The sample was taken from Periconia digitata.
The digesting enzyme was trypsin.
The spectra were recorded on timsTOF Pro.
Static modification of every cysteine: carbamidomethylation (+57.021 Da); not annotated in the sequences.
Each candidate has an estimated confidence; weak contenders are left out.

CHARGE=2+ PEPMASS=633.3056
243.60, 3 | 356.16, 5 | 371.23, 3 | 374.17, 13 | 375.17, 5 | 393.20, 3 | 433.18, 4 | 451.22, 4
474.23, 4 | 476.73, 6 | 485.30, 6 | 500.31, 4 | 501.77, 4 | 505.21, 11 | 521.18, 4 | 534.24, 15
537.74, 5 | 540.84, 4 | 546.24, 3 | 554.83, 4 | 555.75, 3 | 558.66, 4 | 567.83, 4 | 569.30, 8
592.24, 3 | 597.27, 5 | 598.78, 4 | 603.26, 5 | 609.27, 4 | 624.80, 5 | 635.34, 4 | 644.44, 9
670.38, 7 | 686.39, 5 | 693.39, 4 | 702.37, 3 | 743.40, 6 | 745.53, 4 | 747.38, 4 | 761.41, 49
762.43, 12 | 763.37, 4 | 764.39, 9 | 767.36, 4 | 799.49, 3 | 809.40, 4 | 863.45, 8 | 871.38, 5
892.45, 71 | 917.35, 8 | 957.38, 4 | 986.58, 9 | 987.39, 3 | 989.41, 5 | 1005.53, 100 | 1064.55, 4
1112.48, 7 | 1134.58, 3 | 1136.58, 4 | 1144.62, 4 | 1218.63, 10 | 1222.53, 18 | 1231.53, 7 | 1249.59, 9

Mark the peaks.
[(356.16, "b3-H2O"), (371.23, "y3-NH3"), (374.17, "b3"), (485.30, "y4"), (505.21, "b4"), (624.80, "precursor-NH3(2+)"), (743.40, "y6-H2O"), (761.41, "y6"), (892.45, "y7"), (989.41, "b8-NH3"), (1005.53, "y8"), (1134.58, "y9")]

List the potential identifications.
MELMEFPQIK (confident)

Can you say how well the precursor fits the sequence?
m/z calculated: 633.3171. Resulting error: -18.1 ppm.